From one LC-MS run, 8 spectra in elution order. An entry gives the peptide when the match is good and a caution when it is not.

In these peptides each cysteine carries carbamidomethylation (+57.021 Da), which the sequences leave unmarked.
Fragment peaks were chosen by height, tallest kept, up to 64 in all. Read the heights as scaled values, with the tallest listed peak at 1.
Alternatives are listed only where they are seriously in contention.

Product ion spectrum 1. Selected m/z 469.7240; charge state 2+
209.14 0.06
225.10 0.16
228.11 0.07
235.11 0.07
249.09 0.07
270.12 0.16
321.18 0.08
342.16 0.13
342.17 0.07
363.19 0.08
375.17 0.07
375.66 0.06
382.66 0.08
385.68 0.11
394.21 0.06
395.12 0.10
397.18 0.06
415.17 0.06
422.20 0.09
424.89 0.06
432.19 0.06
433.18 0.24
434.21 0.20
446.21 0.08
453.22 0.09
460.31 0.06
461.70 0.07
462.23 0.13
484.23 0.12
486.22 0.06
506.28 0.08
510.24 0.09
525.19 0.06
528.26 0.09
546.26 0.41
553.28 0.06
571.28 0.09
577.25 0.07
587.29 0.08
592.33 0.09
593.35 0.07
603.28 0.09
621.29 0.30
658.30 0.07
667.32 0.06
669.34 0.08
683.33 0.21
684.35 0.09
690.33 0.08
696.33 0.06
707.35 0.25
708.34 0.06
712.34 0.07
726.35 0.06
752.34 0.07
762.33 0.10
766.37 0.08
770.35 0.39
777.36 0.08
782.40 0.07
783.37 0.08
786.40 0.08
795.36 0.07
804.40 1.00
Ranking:
1) APSHIYGGH | near certain, 99%
Formula: C42H59N13O12
Error: -7.6 ppm
Explained intensity: 30%
Protein: Echinoderm microtubule-associated protein-like 1 (EML1, O00423)
Peak annotations: 270.12 = y3 | 342.17 = y6^2 | 385.68 = y7^2 | 415.17 = y4-18 | 433.18 = y4 | 434.21 = y8^2 | 506.28 = b5 | 546.26 = y5 | 669.34 = b6 | 683.33 = y6 | 708.34 = b7-18 | 726.35 = b7 | 752.34 = y7-18 | 770.35 = y7 | 783.37 = b8

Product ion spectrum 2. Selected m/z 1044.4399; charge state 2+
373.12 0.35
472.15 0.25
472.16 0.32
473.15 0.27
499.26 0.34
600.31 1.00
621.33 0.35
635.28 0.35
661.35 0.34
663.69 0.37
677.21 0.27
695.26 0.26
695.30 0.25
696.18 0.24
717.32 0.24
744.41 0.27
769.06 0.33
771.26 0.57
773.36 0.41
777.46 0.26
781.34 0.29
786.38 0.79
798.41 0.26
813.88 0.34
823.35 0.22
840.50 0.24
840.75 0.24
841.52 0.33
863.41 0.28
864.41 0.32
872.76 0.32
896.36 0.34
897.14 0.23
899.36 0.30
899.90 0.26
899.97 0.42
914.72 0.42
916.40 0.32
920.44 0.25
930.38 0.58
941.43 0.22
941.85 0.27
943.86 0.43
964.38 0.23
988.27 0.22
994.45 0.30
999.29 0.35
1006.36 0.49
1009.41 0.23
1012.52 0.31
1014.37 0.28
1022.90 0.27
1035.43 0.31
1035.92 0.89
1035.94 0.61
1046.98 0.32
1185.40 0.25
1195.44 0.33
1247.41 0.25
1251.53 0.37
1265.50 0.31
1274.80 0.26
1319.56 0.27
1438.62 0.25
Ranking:
1) CQ[Ammonia-loss]EAQNGSESEVWTHQSK | long shot, 20%
2) CQEAQN[Ammonia-loss]GSESEVWTHQSK | long shot, 15%
3) CQEAQ[Ammonia-loss]NGSESEVWTHQSK | long shot, 5%
4) another sequence or form | toss-up, 60%
These differ only in where the modification sits.
Peak annotations (first sequence): 373.12 = a3 | 472.15 = b4 | 499.26 = y4 | 600.31 = y5 | 771.26 = b7 | 786.38 = y6 | 899.90 = y16-18^2 | 1035.43 = precursor-18^2 | 1035.92 = precursor-17^2 | 1185.40 = b11-18

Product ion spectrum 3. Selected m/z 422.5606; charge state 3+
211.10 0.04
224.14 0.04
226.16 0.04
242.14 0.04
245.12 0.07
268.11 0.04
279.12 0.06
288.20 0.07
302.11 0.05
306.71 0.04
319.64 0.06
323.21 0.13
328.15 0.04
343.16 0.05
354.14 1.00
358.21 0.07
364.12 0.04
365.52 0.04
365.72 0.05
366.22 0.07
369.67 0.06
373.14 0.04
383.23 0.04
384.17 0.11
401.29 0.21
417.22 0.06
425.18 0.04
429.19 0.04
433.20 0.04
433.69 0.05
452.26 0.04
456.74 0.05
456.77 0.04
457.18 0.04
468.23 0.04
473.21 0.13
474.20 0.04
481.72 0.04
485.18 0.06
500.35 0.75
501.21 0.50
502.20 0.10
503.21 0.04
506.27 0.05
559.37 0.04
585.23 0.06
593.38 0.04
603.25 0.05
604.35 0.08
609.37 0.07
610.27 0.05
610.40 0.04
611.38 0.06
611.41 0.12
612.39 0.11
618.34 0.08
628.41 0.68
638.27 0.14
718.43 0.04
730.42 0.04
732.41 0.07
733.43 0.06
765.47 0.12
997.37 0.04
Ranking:
1) QAGD[Dehydrated]FHQVIIR | very likely, 85%
2) another sequence or form | long shot, 15%
Formula: C57H88N18O15
Error: -6.1 ppm
Explained intensity: 59%
Protein: Probable serine carboxypeptidase CPVL (CPVL, Q9H3G5)
Peak annotations: 288.20 = y2 | 302.11 = internal GD[Dehydrated]F | 319.64 = b6^2 | 354.14 = b4 | 383.23 = y6^2 | 401.29 = y3 | 433.20 = b8^2 | 456.77 = y7^2 | 473.21 = a5 | 500.35 = y4 | 501.21 = b5 | 610.27 = a6 | 611.38 = y5-17 | 628.41 = y5 | 638.27 = b6 | 765.47 = y6

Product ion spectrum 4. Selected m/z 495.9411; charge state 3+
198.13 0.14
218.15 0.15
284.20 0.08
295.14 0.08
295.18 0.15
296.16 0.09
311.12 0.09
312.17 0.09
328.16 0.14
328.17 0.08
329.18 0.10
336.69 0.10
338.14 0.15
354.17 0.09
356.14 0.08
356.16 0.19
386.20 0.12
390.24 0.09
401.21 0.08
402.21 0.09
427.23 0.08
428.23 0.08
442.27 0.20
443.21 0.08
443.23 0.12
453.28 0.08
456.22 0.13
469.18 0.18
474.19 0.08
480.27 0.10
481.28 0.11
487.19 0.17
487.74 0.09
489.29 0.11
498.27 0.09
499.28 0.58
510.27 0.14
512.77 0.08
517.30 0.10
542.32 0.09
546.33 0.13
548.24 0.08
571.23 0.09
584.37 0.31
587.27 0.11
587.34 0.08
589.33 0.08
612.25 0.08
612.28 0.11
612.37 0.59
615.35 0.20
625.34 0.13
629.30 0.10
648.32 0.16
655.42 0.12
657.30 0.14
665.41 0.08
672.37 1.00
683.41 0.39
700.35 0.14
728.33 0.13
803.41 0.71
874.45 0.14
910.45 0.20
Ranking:
1) KAEIGIAMGS[Dehydrated]GTAVAK | very likely, 85%
2) another sequence or form | long shot, 15%
Formula: C64H112N18O20S
Error: -0.4 ppm
Explained intensity: 52%
Peak annotations: 218.15 = y2 | 284.20 = internal IGI | 328.17 = y8-17^2 | 329.18 = b3 | 336.69 = y8^2 | 402.21 = y9^2 | 427.23 = b9-18^2 | 442.27 = b4 | 481.28 = b5-18 | 499.28 = b5 | 546.33 = y6 | 584.37 = a6 | 612.37 = b6 | 615.35 = y7 | 655.42 = a7 | 665.41 = b7-18 | 672.37 = y8 | 683.41 = b7 | 803.41 = y9 | 874.45 = y10

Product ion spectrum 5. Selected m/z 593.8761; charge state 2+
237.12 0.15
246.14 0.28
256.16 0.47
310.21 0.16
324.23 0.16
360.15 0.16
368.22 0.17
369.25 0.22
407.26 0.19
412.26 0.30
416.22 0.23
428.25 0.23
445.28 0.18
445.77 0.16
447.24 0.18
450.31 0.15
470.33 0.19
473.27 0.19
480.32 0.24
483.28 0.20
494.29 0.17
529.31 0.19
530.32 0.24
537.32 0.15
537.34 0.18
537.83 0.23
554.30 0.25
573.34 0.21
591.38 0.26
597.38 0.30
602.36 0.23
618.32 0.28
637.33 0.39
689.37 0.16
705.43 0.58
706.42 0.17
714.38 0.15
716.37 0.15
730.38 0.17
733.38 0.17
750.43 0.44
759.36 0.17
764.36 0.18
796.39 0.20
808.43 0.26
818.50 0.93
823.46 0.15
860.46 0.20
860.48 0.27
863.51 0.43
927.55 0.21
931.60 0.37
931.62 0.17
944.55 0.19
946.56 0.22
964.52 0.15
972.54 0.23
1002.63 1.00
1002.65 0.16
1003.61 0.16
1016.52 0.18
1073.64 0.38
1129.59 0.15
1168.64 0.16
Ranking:
1) AIALINALFLK | near certain, 99%
Formula: C58H99N13O13
Error: -9.2 ppm
Explained intensity: 28%
Protein: Engulfment and cell motility protein 2 (ELMO2, Q96JJ3)
Peak annotations: 256.16 = b3 | 369.25 = b4 | 407.26 = y3 | 445.28 = internal ALFL | 591.38 = y5 | 705.43 = y6 | 818.50 = y7 | 927.55 = b9 | 931.60 = y8 | 1002.63 = y9

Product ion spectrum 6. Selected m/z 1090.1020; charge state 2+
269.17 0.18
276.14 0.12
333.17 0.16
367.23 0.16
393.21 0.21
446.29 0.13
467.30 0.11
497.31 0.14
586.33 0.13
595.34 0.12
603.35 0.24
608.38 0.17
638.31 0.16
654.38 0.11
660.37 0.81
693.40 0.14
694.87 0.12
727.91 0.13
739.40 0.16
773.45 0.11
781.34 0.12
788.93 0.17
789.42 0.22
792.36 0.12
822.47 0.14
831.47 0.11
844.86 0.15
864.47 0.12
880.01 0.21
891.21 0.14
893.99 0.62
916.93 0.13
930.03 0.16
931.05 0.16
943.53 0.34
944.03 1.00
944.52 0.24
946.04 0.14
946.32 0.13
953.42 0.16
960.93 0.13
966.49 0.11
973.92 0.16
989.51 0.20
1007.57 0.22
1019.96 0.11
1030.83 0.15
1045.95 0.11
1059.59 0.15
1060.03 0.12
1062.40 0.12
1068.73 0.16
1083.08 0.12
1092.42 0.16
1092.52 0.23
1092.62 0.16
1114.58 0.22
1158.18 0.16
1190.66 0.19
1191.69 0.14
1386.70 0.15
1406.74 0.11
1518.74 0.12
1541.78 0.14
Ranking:
1) VPFIHVGNQVVSELGPIVQF | very likely, 90%
Formula: C103H159N25O27
Error: +2.6 ppm
Explained intensity: 32%
Protein: Metaxin-2 (MTX2, O75431)
Peak annotations: 393.21 = y3 | 586.33 = y5-17 | 603.35 = y5 | 660.37 = y6 | 693.40 = b6 | 694.87 = b13-18^2 | 773.45 = y7 | 788.93 = b15^2 | 789.42 = b15^2 M+1 | 864.47 = b8 | 893.99 = b17^2 | 943.53 = b18^2 | 1007.57 = b19^2 | 1190.66 = b11 | 1406.74 = b13

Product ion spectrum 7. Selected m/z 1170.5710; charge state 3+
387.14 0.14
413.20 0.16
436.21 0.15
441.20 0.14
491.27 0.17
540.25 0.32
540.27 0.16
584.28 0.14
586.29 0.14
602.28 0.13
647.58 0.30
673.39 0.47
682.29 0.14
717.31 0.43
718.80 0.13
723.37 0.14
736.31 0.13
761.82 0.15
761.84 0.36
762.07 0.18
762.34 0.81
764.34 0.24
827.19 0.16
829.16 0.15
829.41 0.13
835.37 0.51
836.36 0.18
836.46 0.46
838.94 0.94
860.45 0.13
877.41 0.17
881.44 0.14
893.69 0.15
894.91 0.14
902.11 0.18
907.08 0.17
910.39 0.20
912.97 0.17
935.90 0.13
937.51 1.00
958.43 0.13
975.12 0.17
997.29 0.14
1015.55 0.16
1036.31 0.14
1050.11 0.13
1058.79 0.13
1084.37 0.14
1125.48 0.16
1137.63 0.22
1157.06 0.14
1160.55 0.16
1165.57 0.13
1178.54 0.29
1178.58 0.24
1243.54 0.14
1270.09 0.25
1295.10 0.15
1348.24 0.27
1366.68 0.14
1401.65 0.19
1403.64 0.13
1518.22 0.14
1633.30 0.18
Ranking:
1) ATIANMCP[Oxidation]EYGATAAFFPVDEVSITYLVQTGR selected as M+1 | toss-up, 45%
2) ATIANM[Oxidation]CPEYGATAAFFPVDEVSITYLVQTGR selected as M+1 | long shot, 10%
3) another sequence or form | toss-up, 45%
These differ only in where the modification sits.
Peak annotations (first sequence): 441.20 = internal PVDE | 491.27 = internal FFPV | 540.27 = internal PVDEV | 584.28 = b6-18 | 673.39 = y6 | 836.46 = y7 | 838.94 = y15^2 | 937.51 = y8 | 1137.63 = y10

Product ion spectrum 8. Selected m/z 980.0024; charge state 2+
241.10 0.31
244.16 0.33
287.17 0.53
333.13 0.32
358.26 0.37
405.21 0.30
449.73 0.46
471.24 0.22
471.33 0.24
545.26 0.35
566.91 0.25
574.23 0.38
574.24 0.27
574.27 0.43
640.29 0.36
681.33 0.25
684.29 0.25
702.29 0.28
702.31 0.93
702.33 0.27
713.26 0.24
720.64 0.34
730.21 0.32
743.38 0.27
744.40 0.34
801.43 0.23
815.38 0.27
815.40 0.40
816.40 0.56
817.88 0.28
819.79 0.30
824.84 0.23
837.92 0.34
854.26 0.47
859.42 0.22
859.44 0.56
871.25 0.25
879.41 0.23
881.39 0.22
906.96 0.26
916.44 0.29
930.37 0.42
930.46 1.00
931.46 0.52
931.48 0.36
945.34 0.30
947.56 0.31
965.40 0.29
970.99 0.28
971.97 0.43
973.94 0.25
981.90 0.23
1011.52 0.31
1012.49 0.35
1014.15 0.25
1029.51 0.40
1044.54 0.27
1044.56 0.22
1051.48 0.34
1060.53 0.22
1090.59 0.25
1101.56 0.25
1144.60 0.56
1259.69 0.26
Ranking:
1) [Delta:H(2)C(2)]-FLDGNELTLADCNLLPK | likely, 75%
2) another sequence or form | long shot, 25%
Peak annotations: 244.16 = y2 | 287.17 = b2 | 684.29 = b6-18 | 702.31 = b6 | 744.40 = y6 | 815.40 = b7 | 859.44 = y7 | 916.44 = b8 | 930.46 = y8 | 970.99 = precursor-18^2 | 1011.52 = b9-18 | 1012.49 = b9-17 | 1029.51 = b9 | 1144.60 = y10

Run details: Sample from Homo sapiens. Recorded for this sample: material: esophagogastric junction tissue. Protein digestion was performed with trypsin. These spectra were measured on autoflex.